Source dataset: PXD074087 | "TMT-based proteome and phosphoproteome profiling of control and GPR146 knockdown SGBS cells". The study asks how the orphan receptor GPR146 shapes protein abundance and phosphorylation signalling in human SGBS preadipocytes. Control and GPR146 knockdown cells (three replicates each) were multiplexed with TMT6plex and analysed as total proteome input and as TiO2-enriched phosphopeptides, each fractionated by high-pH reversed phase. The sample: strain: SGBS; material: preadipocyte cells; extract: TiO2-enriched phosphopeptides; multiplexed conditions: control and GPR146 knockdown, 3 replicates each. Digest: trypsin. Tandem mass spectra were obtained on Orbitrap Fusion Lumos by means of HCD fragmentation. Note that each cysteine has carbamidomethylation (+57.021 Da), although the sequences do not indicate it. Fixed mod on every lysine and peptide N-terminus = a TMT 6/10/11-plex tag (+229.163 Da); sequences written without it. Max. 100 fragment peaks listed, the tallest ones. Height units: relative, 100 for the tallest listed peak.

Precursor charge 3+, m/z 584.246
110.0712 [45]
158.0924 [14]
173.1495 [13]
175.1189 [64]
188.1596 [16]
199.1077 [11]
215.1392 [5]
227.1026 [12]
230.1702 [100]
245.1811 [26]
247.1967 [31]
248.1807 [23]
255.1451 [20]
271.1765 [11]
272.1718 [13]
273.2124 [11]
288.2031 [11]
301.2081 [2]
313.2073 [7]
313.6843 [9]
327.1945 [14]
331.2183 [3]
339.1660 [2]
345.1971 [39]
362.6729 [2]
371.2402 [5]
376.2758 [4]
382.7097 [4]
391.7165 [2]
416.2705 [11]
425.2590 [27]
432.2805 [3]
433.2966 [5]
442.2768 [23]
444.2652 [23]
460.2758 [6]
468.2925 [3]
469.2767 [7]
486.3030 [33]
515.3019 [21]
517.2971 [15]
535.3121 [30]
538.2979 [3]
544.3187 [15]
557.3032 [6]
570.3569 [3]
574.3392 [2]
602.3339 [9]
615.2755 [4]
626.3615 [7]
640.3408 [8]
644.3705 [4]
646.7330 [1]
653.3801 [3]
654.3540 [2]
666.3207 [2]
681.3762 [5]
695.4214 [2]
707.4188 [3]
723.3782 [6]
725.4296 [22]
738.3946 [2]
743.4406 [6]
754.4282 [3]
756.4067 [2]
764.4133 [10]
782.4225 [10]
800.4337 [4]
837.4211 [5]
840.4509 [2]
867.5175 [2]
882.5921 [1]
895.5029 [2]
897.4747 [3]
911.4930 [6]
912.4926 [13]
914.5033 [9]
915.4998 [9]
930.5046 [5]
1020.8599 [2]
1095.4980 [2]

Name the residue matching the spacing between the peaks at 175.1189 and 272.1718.
The match is proline (P): gap 97.0529, residue mass 97.0528.

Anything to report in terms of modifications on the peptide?
Yes, this peptide carries phosphorylation on T1, phosphorylation on T6 and oxidation on M7.

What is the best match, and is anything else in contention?
T(ph)FGHNT(ph)M(ox)DAVPR (98%)

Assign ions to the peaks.
230.1702,tag ion
175.1189,y1+
110.0712,imm. H
442.2768,y4+
255.1451,y2-NH3+
517.2971,b3-H3PO4+
158.0924,y1-NH3+
272.1718,y2+
640.3408,y6-CH4SO+
557.3032,y5+
460.2758,b2-H3PO4+
371.2402,y3+
615.2755,b3+
654.3540,b4-H3PO4+
1095.4980,y10-H3PO4+

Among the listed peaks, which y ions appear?
y1, y2, y3, y4 and y5.

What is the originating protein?
Solute carrier family 12 member 2 (SLC12A2, P55011), residues 212 to 223.

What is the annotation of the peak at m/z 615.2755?
m/z 615.2755 represents b3+, namely the first 3 residues (TFG), charge 1+.